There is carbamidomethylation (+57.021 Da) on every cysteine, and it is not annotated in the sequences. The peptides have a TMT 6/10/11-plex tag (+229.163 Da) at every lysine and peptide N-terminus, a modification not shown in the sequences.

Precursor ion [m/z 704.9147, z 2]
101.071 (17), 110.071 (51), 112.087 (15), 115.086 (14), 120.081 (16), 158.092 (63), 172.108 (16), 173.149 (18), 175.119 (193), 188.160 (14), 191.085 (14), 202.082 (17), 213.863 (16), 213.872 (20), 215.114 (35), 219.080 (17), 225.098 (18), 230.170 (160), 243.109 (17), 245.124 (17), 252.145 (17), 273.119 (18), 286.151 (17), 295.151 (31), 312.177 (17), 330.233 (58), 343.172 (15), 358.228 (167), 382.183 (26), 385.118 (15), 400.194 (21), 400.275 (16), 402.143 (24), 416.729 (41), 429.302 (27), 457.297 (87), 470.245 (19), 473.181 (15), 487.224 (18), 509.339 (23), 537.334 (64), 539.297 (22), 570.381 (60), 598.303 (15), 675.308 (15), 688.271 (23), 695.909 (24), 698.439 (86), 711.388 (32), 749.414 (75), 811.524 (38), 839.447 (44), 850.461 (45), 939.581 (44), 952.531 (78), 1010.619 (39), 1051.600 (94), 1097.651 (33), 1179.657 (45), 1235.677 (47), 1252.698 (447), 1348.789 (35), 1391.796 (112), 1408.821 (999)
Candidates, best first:
1. QVLQLQASHR - 99%
Calculated monoisotopic mass: 1407.8149 Da | Mass error: -0.1 ppm | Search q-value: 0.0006 | Protein: Ribosome-binding protein 1 (RRBP1, Q9P2E9) | Order not fixed by the main ion series: none
Fragment ions: y1 (175.119), y2 (312.177), y4 (470.245), y5 (598.303), y6 (711.388), y7 (839.447), y8 (952.531), y9 (1051.600), b1 (358.228), b2 (457.297), b3 (570.381), b4 (698.439), b5 (811.524), b6 (939.581), b7 (1010.619), b8 (1097.651), y1-17 (158.092), y2-17 (295.151), y3-17 (382.183), a1 (330.233), a2 (429.302), parent-18^2 (695.909), parent (1408.821), immonium Q (101.071), immonium H (110.071), immonium R-17 (112.087), whole tag (230.170)

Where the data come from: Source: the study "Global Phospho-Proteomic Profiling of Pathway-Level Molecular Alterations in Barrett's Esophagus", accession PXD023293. The sample material stems from Homo sapiens. Experimental condition: material: esophageal biopsy; multiplexed: Barrett's esophagus, paired adjacent normal and non-Barrett's control biopsies. The digesting enzyme was trypsin. The instrument used was Q Exactive HF-X. Fragment m/z values are singly charged equivalents where a charge could be assigned, and as recorded otherwise.